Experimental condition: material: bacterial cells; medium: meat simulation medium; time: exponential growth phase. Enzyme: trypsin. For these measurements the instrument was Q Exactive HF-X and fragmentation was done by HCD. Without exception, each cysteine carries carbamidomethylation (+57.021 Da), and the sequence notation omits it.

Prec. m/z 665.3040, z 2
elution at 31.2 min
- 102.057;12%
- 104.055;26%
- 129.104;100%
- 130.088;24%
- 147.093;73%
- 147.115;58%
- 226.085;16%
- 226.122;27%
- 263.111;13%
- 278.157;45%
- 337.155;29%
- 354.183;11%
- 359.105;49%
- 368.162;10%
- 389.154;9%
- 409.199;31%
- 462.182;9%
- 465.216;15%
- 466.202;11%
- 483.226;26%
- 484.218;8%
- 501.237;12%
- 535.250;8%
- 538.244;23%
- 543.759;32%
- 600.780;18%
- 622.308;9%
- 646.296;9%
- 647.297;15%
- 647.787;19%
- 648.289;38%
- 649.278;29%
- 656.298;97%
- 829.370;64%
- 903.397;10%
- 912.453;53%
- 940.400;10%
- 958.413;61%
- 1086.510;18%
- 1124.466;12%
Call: ENKEYQEMMK 99%
Modifications: none | Formula: C55H88N14O20S2 | Calculated mass: 1328.5741 Da | Mass error: +14.6 ppm | Protein's organism: Carnobacterium maltaromaticum | Neutral mass: 1328.593 Da
Fragment annotation: 129.104 = y1-H2O; 656.298 = parent-H2O^2; 829.370 = y6; 958.413 = y7; 147.115 = y1; 278.157 = y2; 648.289 = y5-H2O; 543.759 = y8^2; 409.199 = y3; 649.278 = y5-NH3; 483.226 = b4-H2O; 104.055 = imm M; 130.088 = y1-NH3; 538.244 = y4; 600.780 = y9^2; 1086.510 = y8; 226.085 = b2-H2O; 501.237 = b4; 102.057 = a1; 354.183 = b3-H2O; 940.400 = y7-H2O; 903.397 = b7-H2O; 389.154 = int(QEM); 646.296 = b5-H2O; 535.250 = y8-NH3^2